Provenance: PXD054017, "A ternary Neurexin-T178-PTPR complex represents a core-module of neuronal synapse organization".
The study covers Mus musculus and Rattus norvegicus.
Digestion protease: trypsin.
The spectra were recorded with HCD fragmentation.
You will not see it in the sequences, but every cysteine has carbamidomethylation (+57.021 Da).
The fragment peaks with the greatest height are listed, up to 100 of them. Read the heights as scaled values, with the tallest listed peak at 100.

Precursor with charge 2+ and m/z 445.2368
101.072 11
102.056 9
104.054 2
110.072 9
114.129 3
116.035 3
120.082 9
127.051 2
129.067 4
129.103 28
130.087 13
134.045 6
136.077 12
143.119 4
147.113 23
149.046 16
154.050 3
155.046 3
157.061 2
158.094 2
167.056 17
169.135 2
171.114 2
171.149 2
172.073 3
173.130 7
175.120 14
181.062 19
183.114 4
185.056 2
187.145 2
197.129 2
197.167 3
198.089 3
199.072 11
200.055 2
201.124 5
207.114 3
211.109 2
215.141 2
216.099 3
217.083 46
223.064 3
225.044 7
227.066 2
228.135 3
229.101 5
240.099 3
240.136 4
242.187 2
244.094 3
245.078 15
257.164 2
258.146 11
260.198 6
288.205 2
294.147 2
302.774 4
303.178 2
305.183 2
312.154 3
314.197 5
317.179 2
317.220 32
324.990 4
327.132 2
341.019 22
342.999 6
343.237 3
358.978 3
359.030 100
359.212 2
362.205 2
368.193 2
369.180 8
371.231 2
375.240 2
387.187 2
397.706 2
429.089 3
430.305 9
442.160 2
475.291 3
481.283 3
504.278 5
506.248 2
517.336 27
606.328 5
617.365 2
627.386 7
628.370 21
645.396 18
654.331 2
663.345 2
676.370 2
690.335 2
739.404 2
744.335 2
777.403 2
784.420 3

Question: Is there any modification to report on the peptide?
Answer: No reportable modification.

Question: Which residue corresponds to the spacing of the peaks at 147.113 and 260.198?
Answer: That is a gap of 113.085, so it matches leucine or isoleucine (L/I) (residue mass 113.084).

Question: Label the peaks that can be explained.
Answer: 217.083 -> a2, 317.220 -> y3, 129.103 -> y1-18, 517.336 -> y5, 147.113 -> y1, 628.370 -> y6-17, 645.396 -> y6, 245.078 -> b2, 130.087 -> y1-17, 101.072 -> imm. Q, 258.146 -> int SIG, 430.305 -> y4, 102.056 -> imm. E, 627.386 -> y6-18, 260.198 -> y2, 314.197 -> y6-18^2+, 240.136 -> int SIG-18, 442.160 -> b4-18, 227.066 -> b2-18, 371.231 -> int SIGL, 242.187 -> y2-18

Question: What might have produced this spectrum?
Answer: DEQSIGLK
Conf.: 99%
Not ruled out: none found